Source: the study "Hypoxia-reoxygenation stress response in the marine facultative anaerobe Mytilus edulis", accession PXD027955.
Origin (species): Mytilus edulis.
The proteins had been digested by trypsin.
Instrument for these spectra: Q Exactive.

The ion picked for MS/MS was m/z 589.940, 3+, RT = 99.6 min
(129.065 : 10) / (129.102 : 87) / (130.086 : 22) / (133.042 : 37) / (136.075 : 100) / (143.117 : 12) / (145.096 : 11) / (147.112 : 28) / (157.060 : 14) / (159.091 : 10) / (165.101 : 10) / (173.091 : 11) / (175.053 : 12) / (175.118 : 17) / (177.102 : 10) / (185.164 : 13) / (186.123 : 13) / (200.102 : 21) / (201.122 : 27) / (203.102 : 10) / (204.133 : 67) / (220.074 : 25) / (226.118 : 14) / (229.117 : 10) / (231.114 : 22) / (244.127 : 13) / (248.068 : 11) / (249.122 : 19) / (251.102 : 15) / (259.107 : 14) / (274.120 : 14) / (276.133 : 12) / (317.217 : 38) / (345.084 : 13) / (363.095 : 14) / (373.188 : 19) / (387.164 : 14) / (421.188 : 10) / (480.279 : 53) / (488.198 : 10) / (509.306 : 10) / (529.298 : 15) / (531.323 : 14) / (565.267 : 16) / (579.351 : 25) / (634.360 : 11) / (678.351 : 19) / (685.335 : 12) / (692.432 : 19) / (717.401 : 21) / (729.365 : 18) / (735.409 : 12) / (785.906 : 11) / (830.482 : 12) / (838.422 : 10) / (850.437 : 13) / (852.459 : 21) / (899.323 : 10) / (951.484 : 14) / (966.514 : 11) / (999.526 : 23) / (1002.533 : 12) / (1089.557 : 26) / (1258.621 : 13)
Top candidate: C[Carbamidomethyl]SDYDKFC[Carbamidomethyl]LVYLGK
Confidence: 99%
Calculated mass: 1766.8008 Da; Share of listed intensity explained: 53%; Backbone bonds with an ion: 10 of 13; Observed mass: 1766.798 Da; Residues whose order the peaks leave open: C1-S2, Y4-K6
Fragment assignments:
- 129.102: y(1)-18
- 130.086: y(1)-17
- 133.042: a(1)
- 136.075: immonium Y
- 147.112: y(1)
- 186.123: y(2)-18
- 204.133: y(2)
- 220.074: a(2)
- 244.127: int. DK
- 248.068: b(2)
- 274.120: int. C[Carbamidomethyl]L
- 317.217: y(3)
- 345.084: b(3)-18
- 363.095: b(3)
- 373.188: int. C[Carbamidomethyl]LV
- 421.188: int. FC[Carbamidomethyl]L
- 480.279: y(4)
- 579.351: y(5)
- 692.432: y(6)
- 852.459: y(7)
- 899.323: b(7)-17
- 999.526: y(8)